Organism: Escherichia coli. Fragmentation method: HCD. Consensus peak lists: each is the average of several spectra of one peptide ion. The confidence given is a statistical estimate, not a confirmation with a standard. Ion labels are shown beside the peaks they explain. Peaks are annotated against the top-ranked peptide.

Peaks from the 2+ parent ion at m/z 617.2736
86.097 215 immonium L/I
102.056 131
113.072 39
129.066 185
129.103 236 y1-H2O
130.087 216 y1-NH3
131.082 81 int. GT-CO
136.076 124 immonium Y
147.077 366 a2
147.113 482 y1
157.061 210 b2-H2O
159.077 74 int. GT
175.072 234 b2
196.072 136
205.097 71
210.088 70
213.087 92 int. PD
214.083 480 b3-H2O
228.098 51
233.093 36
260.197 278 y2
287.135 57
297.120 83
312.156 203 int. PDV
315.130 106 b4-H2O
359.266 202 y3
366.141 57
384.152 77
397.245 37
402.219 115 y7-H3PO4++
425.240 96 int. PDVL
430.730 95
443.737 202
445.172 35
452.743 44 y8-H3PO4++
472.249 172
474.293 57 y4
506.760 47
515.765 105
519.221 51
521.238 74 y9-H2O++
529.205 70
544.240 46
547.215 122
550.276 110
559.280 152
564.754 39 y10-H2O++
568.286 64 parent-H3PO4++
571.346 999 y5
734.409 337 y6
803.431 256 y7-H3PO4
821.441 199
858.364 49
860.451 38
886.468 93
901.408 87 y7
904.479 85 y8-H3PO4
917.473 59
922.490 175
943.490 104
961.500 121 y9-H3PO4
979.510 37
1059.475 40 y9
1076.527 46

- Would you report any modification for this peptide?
  Yes, the peptide bears phosphorylation on S5.

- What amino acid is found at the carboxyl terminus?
  Lysine, symbol K.

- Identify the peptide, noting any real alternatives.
  SSGTS(+79.97)YPDVLK
Chance of being right: 0.95

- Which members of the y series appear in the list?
  y1, y2, y3, y4, y5, y6, y7 and y9.

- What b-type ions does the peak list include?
  b2.

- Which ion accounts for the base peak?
  m/z 571.346 is due to y5, that is, the last 5 residues (PDVLK), charge 1+.